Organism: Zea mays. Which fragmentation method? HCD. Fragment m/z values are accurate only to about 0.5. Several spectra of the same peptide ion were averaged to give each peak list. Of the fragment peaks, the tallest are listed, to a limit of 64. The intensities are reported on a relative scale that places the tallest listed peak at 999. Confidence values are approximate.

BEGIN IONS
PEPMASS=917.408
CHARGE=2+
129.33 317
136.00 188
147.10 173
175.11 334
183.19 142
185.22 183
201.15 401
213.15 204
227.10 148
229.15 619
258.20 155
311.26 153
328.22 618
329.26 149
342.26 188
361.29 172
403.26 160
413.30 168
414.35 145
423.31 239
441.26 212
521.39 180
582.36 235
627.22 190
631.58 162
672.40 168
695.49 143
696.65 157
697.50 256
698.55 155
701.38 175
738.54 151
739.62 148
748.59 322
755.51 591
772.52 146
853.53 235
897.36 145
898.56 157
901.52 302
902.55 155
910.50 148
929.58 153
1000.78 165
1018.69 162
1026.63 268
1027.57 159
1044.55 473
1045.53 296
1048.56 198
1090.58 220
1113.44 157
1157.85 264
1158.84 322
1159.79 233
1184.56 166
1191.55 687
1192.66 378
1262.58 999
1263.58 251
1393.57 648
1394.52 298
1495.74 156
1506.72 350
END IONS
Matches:
1) EVVLMAFEC[Carbamidomethyl]PHC[Carbamidomethyl]GER | secure
Calculated monoisotopic mass: 1832.8008 Da
Backbone bonds with an ion: 10 of 14
Stretches of unproven order: E1-V2, E8-C9, P10-H11, G13-E14
Assignments: 175.11: y(1); 201.15: a(2); 229.15: b(2); 311.26: b(3)-NH3; 328.22: b(3); 361.29: y(3); 413.30: a(4); 423.31: b(4)-H2O; 441.26: b(4); 521.39: y(4); 697.50: y(11)(2+); 755.51: y(6); 772.52: b(7)-H2O; 901.52: b(8)-H2O; 902.55: b(8)-H2O 13C; 1044.55: y(8); 1045.53: y(8) 13C; 1191.55: y(9); 1192.66: y(9) 13C; 1262.58: y(10); 1263.58: y(10) 13C; 1393.57: y(11); 1394.52: y(11) 13C; 1506.72: y(12)